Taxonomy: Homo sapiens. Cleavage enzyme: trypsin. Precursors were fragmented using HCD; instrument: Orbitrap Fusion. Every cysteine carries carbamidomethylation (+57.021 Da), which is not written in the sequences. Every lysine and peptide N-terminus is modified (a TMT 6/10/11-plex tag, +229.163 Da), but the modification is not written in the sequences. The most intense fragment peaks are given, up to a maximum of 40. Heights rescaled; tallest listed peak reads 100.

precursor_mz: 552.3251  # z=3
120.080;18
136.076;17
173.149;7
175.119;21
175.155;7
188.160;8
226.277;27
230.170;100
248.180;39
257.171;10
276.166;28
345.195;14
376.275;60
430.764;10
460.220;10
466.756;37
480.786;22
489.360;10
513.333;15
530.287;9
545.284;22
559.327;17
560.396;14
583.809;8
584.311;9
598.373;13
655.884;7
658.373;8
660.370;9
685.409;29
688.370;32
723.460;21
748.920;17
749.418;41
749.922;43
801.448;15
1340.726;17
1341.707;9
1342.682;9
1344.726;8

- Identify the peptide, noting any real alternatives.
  {"DDKDYALK": "99%"}

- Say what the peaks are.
  y1: 376.275
y2: 489.360
y3: 560.396
y4: 723.460
y6^2+: 598.373
y7^2+: 655.884
b1: 345.195
b2: 460.220
b4^2+: 466.756
b6^2+: 583.809
imm Y: 136.076
intact tag: 230.170
b6^2+ iso1: 584.311